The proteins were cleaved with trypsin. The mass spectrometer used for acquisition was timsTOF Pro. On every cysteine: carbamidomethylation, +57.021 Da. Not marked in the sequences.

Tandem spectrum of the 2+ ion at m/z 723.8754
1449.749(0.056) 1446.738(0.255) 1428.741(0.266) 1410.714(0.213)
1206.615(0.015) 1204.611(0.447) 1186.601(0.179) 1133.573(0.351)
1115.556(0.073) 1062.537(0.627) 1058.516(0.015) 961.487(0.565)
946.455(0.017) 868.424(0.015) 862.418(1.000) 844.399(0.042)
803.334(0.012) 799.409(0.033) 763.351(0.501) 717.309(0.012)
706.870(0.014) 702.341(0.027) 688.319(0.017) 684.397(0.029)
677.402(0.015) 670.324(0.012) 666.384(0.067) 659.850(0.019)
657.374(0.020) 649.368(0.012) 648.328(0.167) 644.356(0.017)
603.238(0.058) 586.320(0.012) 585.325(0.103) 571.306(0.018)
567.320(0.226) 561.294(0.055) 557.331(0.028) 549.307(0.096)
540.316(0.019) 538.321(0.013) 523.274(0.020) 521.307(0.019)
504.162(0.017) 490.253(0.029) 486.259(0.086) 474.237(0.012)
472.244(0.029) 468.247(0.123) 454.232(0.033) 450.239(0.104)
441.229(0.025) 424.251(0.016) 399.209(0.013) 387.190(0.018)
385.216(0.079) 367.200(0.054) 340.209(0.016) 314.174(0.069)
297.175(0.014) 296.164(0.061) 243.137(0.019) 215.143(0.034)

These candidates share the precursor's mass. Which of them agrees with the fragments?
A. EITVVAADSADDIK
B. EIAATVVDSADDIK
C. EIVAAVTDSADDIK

B. The b and y ions that match come to 8 for A, 14 for B and 8 for C.

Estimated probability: 0.99
Ion assignments: 862.42 (y8), 1062.54 (y10), 961.49 (y9), 763.35 (y7), 1204.61 (y12), 1133.57 (y11), 1446.74 (precursor), 567.32 (b6-H2O), 1186.60 (y12-H2O), 648.33 (y6), 468.25 (b5-H2O), 585.33 (b6), 486.26 (b5), 1115.56 (y11-H2O), 314.17 (b3), 666.38 (b7-H2O), 296.16 (b3-H2O), 561.29 (y5), 367.20 (b4-H2O), 844.40 (y8-H2O), 215.14 (a2), 490.25 (y4), 684.40 (b7), 472.24 (y4-H2O), 557.33 (a6), 243.14 (b2)